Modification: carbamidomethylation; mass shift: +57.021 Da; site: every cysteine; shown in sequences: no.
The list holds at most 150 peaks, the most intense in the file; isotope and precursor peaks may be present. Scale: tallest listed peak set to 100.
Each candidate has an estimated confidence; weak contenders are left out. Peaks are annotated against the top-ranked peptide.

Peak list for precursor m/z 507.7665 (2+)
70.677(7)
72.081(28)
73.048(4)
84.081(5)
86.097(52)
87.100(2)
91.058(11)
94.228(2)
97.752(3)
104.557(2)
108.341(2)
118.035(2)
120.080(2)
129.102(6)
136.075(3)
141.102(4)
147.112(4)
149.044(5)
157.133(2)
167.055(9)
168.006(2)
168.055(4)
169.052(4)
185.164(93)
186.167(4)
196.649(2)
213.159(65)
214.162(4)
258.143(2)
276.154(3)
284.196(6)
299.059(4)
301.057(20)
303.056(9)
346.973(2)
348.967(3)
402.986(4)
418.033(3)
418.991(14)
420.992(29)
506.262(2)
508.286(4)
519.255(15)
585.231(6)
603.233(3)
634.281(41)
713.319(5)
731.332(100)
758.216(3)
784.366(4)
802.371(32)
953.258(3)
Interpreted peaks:
* 72.081 = imm. V
* 84.081 = imm. K-NH3
* 86.097 = imm. L/I
* 87.100 = imm. L/I 13C
* 129.102 = y1-H2O
* 147.112 = y1
* 185.164 = a2
* 186.167 = a2 13C
* 213.159 = b2
* 214.162 = b2 13C
* 258.143 = y2-H2O
* 276.154 = y2
* 284.196 = b3
* 519.255 = y4
* 585.231 = internal PN[+0.9840]GWE
* 634.281 = y5
* 713.319 = y6-H2O
* 731.332 = y6
* 784.366 = y7-H2O
* 802.371 = y7
Rank 1: VIAPN[+0.9840]GWEK - very strong
Mods: deamidation on N5; Chemical formula: C47H71N11O14; Mass error: +0.2 ppm; Bonds covered: 6 of 8; Observed mass: 1013.518 Da; Stretches of unproven order: V1-I2, G6-W7

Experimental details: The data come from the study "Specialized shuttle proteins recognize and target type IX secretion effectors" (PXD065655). Organism: Flavobacterium johnsoniae. Experimental condition: strain: CJ1827 (streptomycin-resistant derivative of ATCC 17061); material: cell lysate; medium: Casitone Yeast Extract (CYE); extract: anti-GFP co-immunoprecipitation after DSSO cross-linking. The protease used was trypsin. The mass spectrometer used for acquisition was Q Exactive Plus. The software merged each recognised isotope cluster into one peak at charge 1.